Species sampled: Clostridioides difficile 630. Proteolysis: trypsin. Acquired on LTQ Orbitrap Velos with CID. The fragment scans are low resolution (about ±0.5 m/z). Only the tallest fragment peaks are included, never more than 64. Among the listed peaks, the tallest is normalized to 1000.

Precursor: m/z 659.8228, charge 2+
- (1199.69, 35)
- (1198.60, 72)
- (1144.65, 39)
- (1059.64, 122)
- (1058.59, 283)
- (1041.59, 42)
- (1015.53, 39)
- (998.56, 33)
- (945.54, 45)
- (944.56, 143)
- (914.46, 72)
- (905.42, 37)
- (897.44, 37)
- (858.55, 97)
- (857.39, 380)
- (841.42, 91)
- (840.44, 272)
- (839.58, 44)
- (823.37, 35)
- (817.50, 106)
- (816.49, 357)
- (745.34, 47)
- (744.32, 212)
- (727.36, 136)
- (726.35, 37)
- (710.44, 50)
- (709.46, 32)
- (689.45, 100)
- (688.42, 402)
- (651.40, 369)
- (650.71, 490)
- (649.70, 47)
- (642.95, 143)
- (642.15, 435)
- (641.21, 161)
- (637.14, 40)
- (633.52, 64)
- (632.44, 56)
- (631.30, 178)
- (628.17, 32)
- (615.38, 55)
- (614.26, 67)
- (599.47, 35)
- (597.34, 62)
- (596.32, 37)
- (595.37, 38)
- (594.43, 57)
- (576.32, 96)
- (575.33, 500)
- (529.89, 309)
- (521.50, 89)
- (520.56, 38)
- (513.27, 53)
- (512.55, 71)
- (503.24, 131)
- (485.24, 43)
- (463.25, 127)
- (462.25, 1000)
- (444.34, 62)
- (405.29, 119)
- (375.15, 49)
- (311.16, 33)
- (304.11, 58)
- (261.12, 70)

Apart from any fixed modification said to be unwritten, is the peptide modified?
No, none.

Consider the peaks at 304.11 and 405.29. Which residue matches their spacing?
The two peaks differ by 101.18; this matches threonine (T), residue mass 101.05.

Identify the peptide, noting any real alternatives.
MENQQLLGTER
Chance of being right: 0.99
Lower-ranked matches: none

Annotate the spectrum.
y4: 462.25
y5: 575.33
p-H2O^2: 650.71
y6: 688.42
b7: 857.39
y7: 816.49
y9^2: 529.89
y9: 1058.59
b7-NH3: 840.44
b6: 744.32
b5: 631.30
y8: 944.56
b6-NH3: 727.36
b4: 503.24
y4 isotope: 463.25
y9 isotope: 1059.64
y3: 405.29
y7 isotope: 817.50
y6 isotope: 689.45
b7 isotope: 858.55
y5 isotope: 576.32
b7-NH3 isotope: 841.42
b8: 914.46
b2: 261.12
b5-NH3: 614.26
y4-H2O: 444.34
y2: 304.11
y10^2: 594.43
b5 isotope: 632.44
b3: 375.15
b6 isotope: 745.34
y8 isotope: 945.54
b7-H2O: 839.58
b4-H2O: 485.24
y9-NH3: 1041.59
b9: 1015.53
b10: 1144.65
b8-NH3: 897.44
b6-H2O: 726.35
b9-NH3: 998.56

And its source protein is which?
Multidrug export protein MepA (CD630_15410, Q18C61), residues 1 to 11.

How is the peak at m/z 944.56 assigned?
The ion y8 gives the peak at m/z 944.56; it corresponds to the last 8 residues (QQLLGTER), charge 1+.

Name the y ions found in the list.
y2, y3, y4, y5, y6, y7, y8, y9 and y10.